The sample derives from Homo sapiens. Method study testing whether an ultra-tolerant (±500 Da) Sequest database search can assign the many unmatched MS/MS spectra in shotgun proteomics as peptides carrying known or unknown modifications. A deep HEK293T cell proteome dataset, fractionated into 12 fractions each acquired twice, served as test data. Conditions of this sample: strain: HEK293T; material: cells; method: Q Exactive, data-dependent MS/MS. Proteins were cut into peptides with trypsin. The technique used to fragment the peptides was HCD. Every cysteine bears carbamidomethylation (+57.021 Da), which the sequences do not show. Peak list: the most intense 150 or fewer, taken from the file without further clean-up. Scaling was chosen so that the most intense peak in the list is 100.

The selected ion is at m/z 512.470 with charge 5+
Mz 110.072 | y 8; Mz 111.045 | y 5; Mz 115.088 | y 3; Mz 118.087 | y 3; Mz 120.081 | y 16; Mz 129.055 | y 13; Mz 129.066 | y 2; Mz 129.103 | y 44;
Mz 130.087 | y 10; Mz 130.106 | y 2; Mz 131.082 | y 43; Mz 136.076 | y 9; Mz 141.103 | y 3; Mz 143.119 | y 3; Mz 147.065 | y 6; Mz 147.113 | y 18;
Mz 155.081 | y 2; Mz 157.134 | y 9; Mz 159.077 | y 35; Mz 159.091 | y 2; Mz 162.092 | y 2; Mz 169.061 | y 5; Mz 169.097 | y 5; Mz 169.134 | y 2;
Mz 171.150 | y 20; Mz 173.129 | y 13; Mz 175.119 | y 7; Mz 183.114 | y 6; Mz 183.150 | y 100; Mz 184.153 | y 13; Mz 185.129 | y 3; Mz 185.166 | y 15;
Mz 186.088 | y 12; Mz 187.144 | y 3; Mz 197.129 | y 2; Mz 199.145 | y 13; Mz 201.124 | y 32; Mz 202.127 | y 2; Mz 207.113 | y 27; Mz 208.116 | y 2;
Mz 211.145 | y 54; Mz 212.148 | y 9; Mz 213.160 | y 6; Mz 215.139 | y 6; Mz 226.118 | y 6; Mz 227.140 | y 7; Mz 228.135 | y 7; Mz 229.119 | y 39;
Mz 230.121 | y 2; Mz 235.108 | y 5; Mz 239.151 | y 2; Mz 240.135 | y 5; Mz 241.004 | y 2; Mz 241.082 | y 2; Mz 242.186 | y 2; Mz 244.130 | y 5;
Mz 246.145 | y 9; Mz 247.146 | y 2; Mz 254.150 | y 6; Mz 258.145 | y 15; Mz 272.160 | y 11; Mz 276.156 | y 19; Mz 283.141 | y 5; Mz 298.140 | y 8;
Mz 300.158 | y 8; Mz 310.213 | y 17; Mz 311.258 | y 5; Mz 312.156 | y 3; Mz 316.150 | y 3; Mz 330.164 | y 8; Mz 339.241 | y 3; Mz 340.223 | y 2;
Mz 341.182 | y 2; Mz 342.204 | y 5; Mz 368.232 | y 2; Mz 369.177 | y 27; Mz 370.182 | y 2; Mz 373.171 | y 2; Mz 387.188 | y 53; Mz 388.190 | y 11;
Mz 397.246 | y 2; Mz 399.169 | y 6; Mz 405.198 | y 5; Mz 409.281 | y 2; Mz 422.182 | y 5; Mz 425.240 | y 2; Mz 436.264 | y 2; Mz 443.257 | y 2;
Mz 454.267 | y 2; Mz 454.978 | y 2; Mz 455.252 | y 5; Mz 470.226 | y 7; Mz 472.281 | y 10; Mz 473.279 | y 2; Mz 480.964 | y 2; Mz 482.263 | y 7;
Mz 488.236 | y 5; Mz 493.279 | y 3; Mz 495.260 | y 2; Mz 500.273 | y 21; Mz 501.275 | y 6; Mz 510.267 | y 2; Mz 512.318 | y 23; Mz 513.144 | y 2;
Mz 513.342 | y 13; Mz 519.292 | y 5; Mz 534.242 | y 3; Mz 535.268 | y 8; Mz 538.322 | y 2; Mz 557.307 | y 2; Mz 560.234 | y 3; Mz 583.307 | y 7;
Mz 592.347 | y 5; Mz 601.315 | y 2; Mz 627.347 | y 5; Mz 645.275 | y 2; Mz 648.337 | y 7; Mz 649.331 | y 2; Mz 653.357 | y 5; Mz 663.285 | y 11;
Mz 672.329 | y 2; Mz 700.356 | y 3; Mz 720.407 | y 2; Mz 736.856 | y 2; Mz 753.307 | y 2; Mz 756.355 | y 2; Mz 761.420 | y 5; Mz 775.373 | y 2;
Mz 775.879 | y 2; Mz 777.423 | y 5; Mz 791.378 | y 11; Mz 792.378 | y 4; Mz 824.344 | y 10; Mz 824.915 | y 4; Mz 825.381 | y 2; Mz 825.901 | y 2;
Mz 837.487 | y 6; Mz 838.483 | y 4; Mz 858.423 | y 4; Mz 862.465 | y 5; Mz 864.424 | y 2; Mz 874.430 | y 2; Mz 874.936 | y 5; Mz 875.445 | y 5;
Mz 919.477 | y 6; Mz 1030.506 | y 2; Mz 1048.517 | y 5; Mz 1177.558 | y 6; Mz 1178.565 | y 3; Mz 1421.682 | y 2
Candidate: SAIDLTPIVVEDKEEKKEEEEK 0.99
PTMs: none | Formula: C110H184N26O43 | Matched intensity: 38% | Neutral mass: 2557.314 Da | Residues whose order the peaks leave open: S1-A2, P7-I8, E11-K13
Annotation:
147.11: y1
276.16: y2
405.20: y3
534.24: y4
663.29: y5
791.38: y6
919.48: y7
1048.52: y8
1177.56: y9
775.37: y12++
874.43: y14++
159.08: b2
272.16: b3
387.19: b4
500.27: b5
601.32: b6
129.10: y1-H2O
130.09: y1-NH3
258.15: y2-H2O
645.28: y5-H2O
1030.51: y8-H2O
254.15: b3-H2O
369.18: b4-H2O
482.26: b5-H2O
583.31: b6-H2O
131.08: a2
472.28: a5
300.16: AID internal
310.21: PIV internal
312.16: DLT-H2O internal
330.16: DLT internal
342.20: IDL internal
373.17: EDK internal
409.28: PIVV internal
538.32: PIVVE internal
130.11: y1-H2O isotope
370.18: b4-H2O isotope
388.19: b4 isotope
501.28: b5 isotope
775.88: y12++ isotope
792.38: y6 isotope
1178.57: y9 isotope